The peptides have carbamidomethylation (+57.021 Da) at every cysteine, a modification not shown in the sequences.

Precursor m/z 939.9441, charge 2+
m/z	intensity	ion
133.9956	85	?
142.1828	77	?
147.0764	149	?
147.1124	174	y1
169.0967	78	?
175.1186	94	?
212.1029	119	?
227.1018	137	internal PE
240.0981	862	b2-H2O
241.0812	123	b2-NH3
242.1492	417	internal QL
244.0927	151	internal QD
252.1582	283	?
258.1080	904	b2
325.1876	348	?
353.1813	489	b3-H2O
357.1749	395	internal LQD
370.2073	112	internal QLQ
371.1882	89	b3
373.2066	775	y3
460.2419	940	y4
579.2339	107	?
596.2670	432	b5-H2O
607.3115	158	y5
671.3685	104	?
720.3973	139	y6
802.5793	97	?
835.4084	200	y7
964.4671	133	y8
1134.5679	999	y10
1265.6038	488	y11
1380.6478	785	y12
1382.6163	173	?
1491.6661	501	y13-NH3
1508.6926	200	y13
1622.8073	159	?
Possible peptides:
#1 EQLQDMGLEDLFSPEK [near certain]
Modified residues: none | Molecular formula: C81H127N19O30S | Calculated monoisotopic mass: 1877.8717 Da | Source protein: Antithrombin-III (SERPINC1, P41361) | Organism: Bos taurus

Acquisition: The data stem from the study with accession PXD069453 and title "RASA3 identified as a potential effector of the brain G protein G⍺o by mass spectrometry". Sample from Mus musculus. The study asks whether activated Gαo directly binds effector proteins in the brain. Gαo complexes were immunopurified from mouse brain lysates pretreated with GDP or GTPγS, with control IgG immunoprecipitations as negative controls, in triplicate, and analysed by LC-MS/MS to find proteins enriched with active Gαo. Sample conditions: material: whole brain lysate immunoprecipitate; treatment: anti-Gαo IP, GDP; dose: 100 µM nucleotide; extract: gel plug in-gel tryptic digest. enzyme=trypsin. The measurements used Q Exactive Plus as the mass spectrometer and HCD for fragmentation.